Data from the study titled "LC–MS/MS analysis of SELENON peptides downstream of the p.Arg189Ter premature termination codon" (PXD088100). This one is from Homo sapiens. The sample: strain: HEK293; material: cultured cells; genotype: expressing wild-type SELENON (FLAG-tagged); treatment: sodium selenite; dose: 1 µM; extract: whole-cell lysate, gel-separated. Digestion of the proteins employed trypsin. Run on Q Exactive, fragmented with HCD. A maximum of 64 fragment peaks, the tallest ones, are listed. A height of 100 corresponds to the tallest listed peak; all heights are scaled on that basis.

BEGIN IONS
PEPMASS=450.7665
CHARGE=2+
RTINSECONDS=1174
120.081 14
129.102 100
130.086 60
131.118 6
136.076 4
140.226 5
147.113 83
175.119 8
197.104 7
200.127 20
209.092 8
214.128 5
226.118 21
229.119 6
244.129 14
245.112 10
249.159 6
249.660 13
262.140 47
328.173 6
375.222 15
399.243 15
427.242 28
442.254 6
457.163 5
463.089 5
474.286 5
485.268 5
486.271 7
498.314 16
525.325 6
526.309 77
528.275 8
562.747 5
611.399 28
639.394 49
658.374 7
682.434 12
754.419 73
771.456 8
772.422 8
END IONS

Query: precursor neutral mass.
Applying (m/z − 1.00728) × 2 yields 899.518 Da.

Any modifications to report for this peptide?
No, none.

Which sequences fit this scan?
{"KPREKDK": "85%"}

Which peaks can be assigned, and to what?
129.10 = y1-H2O, 130.09 = y1-NH3, 147.11 = y1, 244.13 = y2-H2O, 245.11 = y2-NH3, 262.14 = y2, 442.25 = parent-NH3^2, 611.40 = a5, 639.39 = b5, 754.42 = b6

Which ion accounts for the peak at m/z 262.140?
The m/z 262.140 peak is y2, meaning the last 2 residues (DK), charge 1+.

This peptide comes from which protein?
TRAF3-interacting protein 1 (TRAF3IP1, Q8TDR0), residues 193 to 199.